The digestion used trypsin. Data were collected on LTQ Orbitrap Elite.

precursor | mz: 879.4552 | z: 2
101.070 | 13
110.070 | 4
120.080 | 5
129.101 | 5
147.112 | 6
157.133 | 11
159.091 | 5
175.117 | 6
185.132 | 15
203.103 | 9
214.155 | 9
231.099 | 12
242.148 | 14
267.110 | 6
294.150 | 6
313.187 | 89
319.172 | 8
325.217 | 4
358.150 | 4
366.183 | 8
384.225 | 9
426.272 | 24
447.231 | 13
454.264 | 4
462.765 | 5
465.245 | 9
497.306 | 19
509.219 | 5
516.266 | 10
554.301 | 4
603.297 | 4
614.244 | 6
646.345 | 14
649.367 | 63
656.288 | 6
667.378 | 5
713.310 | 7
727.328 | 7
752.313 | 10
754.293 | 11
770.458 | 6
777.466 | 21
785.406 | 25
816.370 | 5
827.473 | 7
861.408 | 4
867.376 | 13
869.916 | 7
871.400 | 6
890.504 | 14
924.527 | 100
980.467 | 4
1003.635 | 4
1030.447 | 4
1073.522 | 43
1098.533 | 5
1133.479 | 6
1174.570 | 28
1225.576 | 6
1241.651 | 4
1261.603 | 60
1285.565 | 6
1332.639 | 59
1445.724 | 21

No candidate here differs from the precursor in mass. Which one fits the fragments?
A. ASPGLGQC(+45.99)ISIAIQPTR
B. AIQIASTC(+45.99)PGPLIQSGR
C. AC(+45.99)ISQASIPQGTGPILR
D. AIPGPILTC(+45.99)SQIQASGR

Choose B, AIQIASTC(+45.99)PGPLIQSGR. The b and y ions that match come to 2 for A, 15 for B, 1 for C and 3 for D.

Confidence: confident, 99%
Fragment assignments:
101.070	immonium Q
157.133	a2
175.117	y1
214.155	internal IQ-CO
242.148	internal IQ
313.187	b3
319.172	y3
426.272	b4
447.231	y4
462.765	y9^2
497.306	b5
667.378	b7-H2O
770.458	y7
816.370	b8-H2O
827.473	y8
924.527	y9
1073.522	y10
1174.570	y11
1261.603	y12
1332.639	y13
1445.724	y14